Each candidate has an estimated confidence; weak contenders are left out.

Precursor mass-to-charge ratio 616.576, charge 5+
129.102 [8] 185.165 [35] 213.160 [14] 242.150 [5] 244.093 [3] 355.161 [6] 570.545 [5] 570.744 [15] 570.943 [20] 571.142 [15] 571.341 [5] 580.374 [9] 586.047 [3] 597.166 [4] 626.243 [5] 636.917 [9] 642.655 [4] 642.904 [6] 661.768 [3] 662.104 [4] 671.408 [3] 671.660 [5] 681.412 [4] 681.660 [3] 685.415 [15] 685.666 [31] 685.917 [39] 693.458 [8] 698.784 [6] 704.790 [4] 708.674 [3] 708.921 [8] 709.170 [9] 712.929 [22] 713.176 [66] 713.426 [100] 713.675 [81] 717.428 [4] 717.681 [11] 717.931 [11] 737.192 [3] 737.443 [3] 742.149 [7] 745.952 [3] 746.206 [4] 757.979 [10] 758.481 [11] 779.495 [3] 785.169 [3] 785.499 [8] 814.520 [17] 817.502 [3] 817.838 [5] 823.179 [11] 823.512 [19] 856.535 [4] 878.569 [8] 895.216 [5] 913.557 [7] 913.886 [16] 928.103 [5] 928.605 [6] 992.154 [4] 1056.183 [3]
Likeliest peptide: VLQGDVNEIQKVKLEILTVKFKKRPR
P(correct): 0.99
Mods: none
Chemical formula: C140H244N40O37
Calculated mass: 3077.8441 Da
Intensity explained: 28%
Protein: Beta-1,3-galactosyl-O-glycosyl-glycoprotein beta-1,6-N-acetylglucosaminyltransferase (GCNT1, Q02742)
Protein's organism: Homo sapiens
Stretches of unproven order: V1-L2, G4-V6, T18-R26
Fragment assignments: 580.374 (y9^2+) | 636.917 (y10^2+) | 693.458 (y11^2+) | 757.979 (y12^2+) | 814.520 (y13^2+) | 878.569 (y14^2+) | 586.047 (y14^3+) | 928.103 (y15^2+) | 992.154 (y16^2+) | 661.768 (y16^3+) | 1056.183 (y17^2+) | 742.149 (y18^3+) | 785.169 (y19^3+) | 823.179 (y20^3+) | 913.557 (y23^3+) | 213.160 (b2) | 185.165 (a2) | 662.104 (y16^3+ isotope) | 758.481 (y12^2+ isotope) | 785.499 (y19^3+ isotope) | 823.512 (y20^3+ isotope) | 913.886 (y23^3+ isotope) | 928.605 (y15^2+ isotope)

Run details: Material from Homo sapiens was analysed. Cleaved with trypsin. The data were collected using HCD fragmentation.